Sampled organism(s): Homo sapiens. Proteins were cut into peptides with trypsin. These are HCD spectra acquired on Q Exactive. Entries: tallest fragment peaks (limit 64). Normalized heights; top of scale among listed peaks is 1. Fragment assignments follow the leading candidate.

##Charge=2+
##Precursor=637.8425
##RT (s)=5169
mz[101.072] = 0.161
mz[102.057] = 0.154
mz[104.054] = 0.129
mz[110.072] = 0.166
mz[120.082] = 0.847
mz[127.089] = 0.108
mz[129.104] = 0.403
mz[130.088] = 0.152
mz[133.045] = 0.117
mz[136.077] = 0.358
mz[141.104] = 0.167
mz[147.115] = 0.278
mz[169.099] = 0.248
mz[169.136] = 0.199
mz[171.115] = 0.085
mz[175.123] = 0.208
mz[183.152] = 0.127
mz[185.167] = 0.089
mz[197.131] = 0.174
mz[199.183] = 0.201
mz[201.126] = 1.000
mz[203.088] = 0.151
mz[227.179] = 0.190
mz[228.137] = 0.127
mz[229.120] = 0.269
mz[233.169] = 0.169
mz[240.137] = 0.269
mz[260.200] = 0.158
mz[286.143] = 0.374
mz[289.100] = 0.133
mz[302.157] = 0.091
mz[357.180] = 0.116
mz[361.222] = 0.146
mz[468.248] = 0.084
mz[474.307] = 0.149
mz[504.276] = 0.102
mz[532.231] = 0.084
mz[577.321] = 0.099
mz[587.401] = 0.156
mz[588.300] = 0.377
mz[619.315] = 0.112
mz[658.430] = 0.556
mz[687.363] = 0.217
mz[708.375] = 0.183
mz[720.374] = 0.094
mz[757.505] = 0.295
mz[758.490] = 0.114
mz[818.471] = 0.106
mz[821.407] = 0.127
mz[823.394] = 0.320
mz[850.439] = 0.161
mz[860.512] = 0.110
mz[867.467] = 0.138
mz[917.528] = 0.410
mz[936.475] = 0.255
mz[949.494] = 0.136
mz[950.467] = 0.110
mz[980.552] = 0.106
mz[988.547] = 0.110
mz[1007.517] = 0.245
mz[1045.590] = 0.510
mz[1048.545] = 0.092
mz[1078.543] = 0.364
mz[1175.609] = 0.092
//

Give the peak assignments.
{"175.123": "y_1", "577.321": "y_5", "823.394": "y_7", "936.475": "y_8", "1007.517": "y_9", "1078.543": "y_10", "1175.609": "y_11", "588.300": "y_11^2+", "197.131": "b_2", "169.136": "a_2", "104.054": "M immonium"}

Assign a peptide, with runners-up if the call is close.
VPAALDMMLTGR
Chance of being right: 0.99
Other contenders: nothing close